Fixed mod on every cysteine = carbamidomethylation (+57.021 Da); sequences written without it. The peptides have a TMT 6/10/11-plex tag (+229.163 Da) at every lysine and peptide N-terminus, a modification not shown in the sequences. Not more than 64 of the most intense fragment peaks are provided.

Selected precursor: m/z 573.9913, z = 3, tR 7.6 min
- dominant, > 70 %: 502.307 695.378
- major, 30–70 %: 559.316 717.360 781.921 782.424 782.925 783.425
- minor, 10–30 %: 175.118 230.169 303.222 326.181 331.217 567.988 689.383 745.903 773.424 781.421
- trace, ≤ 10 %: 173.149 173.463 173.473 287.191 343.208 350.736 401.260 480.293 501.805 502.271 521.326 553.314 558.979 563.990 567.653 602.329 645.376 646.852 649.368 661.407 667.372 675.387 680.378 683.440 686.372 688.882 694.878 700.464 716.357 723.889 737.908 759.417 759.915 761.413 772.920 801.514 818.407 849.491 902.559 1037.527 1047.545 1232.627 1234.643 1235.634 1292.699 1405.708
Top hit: TPSSDTTTKPAR (confident)
Mods: only the fixed ones | Calculated mass: 1718.9569 Da | Precursor mass error: -2.8 ppm | Share of listed intensity explained: 54% | Bond coverage: 10 of 11 | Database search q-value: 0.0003 | From protein: Putative pre-mRNA polyadenylation factor (CTHT_0031970, G0S4X1) | Location: 97-108 | Measured neutral mass: 1718.952 Da | Stretches of unproven order: none
Matched peaks:
* 175.118 = y1
* 230.169 = cleaved tag
* 303.222 = a1
* 326.181 = y3-17
* 331.217 = b1
* 343.208 = y3
* 350.736 = y4^2+
* 401.260 = y5^2+
* 502.307 = y7^2+
* 567.988 = prec-18^3+
* 602.329 = b4
* 646.852 = y10^2+
* 661.407 = internal TTTK
* 680.378 = b9-18^2+
* 683.440 = y4-17
* 686.372 = y11-18^2+
* 689.383 = b9^2+
* 695.378 = y11^2+
* 700.464 = y4
* 717.360 = b5
* 737.908 = b10^2+
* 773.424 = b11^2+
* 801.514 = y5
* 818.407 = b6
* 902.559 = y6
* 1292.699 = y10

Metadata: The biological material was derived from Thermochaetoides thermophila. Sample conditions: strain: CGMCC 3.17990; material: mycelium; medium: CCM medium; time: 3 days growth; temperature: 30, 50 and 55 °C mixed in one TMT set; fraction: 7. Proteolysis: trypsin. The mass spectrometer used was Q Exactive Plus, with HCD as the fragmentation method.